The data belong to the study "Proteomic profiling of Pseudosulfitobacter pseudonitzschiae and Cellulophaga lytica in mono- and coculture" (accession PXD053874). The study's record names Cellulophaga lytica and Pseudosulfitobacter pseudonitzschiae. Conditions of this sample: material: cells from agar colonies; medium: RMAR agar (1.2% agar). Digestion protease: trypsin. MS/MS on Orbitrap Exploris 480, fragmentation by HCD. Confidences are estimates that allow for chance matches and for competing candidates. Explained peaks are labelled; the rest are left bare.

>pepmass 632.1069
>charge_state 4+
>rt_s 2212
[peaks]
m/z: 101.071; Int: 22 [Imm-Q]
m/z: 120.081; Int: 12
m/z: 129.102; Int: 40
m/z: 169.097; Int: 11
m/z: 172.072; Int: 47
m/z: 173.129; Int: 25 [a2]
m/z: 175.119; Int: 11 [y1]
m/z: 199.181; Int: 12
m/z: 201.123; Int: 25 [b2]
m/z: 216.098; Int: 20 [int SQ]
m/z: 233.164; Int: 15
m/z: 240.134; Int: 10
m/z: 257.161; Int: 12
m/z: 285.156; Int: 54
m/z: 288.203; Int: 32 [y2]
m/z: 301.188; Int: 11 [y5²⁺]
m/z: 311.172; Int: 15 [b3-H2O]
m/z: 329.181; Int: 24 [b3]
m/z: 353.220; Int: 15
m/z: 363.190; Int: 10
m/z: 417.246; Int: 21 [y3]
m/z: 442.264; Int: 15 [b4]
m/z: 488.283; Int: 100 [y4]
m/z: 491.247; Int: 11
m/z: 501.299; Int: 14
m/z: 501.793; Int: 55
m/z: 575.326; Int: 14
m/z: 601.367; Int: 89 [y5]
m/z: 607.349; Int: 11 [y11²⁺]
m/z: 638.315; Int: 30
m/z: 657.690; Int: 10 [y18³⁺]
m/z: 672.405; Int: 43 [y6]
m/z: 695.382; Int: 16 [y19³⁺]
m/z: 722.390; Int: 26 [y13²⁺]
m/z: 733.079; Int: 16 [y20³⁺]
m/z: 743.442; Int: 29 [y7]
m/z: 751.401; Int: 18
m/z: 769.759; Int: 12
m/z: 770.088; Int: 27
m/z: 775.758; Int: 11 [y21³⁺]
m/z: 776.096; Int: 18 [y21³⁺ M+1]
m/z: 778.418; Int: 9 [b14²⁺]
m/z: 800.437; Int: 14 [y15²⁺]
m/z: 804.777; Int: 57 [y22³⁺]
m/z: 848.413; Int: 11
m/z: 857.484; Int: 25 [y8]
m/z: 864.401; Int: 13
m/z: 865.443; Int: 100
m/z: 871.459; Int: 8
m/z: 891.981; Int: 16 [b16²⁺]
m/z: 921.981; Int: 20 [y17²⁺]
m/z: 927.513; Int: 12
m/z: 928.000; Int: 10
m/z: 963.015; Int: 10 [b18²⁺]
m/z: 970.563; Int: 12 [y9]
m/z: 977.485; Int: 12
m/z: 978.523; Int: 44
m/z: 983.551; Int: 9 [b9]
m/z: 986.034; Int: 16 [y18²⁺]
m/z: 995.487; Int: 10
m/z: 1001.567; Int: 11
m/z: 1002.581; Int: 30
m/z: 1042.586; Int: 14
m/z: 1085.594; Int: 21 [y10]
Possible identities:
* ISQILKDQGVTEKDLNAAIAELR - very strong, 99%
Mods: none | Formula: C109H189N31O37 | Calculated mass: 2524.3861 Da | Precursor error: +4.9 ppm | Backbone bonds with an ion: 20 of 22 | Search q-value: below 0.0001 | Residues the ladder does not order: D7-Q8, T11-E12
Looks chimeric with: GNLINLFQTDK/2 at m/z 631.84, with b2 (172.072), b3 (285.156), y3 (363.190), y4 (491.247), y5 (638.315), y6 (751.401), y7 (865.443), y8 (978.523)